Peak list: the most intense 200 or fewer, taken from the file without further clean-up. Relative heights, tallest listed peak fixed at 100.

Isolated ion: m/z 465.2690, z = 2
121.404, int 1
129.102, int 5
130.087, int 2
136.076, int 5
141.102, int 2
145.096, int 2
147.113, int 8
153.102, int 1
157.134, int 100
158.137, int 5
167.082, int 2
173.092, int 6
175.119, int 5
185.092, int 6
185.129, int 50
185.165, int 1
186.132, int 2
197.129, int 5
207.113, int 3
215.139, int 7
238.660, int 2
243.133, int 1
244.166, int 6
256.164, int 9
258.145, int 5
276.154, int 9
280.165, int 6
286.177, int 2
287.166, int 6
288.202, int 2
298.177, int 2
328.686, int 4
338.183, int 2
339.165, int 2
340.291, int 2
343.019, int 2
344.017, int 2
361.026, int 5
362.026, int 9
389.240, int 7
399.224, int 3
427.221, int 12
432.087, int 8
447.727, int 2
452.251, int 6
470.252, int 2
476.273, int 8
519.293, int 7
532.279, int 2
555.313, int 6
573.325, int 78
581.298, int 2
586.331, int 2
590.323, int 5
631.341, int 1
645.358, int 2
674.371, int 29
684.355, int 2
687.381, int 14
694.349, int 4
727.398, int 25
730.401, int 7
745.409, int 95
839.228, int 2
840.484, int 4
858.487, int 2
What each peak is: 147.113 -> y1 | 276.154 -> y2 | 389.240 -> y3 | 476.273 -> y4 | 573.325 -> y5 | 287.166 -> y5^2+ | 674.371 -> y6 | 745.409 -> y7 | 858.487 -> y8 | 185.129 -> b2 | 256.164 -> b3 | 129.102 -> y1-18 | 130.087 -> y1-17 | 258.145 -> y2-18 | 555.313 -> y5-18 | 328.686 -> y6-18^2+ | 727.398 -> y7-18 | 840.484 -> y8-18 | 157.134 -> a2 | 145.096 -> internal AT-28 | 167.082 -> internal PS-18 | 173.092 -> internal AT | 185.092 -> internal PS | 215.139 -> internal IE-28 | 243.133 -> internal IE | 280.165 -> internal PSI-18 | 286.177 -> internal LAT | 298.177 -> internal PSI | 399.224 -> internal TPSI | 427.221 -> internal PSIE | 158.137 -> a2 isotope | 186.132 -> b2 isotope
Sequence: ALATPSIEK
Certainty: 0.99
Modified residues: none | Share of listed intensity explained: 81% | Bond coverage: 8 of 8 | Measured neutral mass: 928.523 Da | Order taken from the database: none

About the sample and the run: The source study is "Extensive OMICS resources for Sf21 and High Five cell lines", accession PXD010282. The study's record names Spodoptera frugiperda and Trichoplusia ni. Recorded for this sample: strain: High Five; material: cells; extract: tryptic peptides, high pH reversed-phase prefractionated; method: MaxQuant Andromeda peak list, HCD FTMS. Digestion was done with trypsin. Note that fragments of known charge are reported as if singly charged.